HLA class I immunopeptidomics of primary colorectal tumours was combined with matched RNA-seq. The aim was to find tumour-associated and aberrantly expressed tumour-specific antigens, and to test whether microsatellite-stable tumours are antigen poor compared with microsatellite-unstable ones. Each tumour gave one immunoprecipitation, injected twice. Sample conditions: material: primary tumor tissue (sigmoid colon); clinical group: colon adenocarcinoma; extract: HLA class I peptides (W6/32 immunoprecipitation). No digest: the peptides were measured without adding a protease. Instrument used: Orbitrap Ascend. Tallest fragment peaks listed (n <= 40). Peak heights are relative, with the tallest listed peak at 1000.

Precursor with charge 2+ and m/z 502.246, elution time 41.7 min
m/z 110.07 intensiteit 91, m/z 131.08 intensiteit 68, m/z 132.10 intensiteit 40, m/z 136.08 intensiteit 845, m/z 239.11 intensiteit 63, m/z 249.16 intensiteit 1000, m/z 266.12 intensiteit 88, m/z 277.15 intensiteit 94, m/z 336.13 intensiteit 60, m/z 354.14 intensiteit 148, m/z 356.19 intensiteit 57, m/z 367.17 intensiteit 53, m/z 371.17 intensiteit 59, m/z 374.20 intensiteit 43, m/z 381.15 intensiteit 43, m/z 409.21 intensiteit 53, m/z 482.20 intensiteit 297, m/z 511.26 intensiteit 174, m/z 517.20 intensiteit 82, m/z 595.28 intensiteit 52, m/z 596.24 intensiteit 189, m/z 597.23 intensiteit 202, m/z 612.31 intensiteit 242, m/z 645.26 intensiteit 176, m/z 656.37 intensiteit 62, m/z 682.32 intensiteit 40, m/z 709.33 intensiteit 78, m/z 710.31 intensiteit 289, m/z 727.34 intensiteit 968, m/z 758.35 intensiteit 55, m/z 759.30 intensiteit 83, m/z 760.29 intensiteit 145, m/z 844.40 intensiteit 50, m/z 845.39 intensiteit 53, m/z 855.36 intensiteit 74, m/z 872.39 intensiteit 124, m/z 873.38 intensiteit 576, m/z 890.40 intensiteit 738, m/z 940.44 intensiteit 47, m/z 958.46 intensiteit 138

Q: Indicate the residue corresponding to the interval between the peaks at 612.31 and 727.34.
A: The distance between the peaks is 115.03, which fits the residue mass of aspartate (D), 115.03.

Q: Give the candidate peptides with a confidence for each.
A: LYDTHQNL
ID confidence: 99%

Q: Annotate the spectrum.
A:
ion	m/z
y1	132.10
y3	374.20
y4	511.26
y5	612.31
y6	727.34
y7	890.40
b2	277.15
b6	758.35
b7	872.39
y3-H2O	356.19
y5-NH3	595.28
y6-H2O	709.33
y6-NH3	710.31
y7-NH3	873.38
b7-NH3	855.36
a2	249.16
int. TH	239.11
int. HQ	266.12
int. DTH-H2O	336.13
int. DTH	354.14
int. THQ	367.17
int. DTHQ	482.20
int. YDTH	517.20
immonium H	110.07
immonium Y	136.08

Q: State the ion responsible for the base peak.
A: Ion: a2. m/z: 249.16. Corresponds to the first 2 residues (LY), charge 1+, minus CO.

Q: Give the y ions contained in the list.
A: y1, y3, y4, y5, y6 and y7.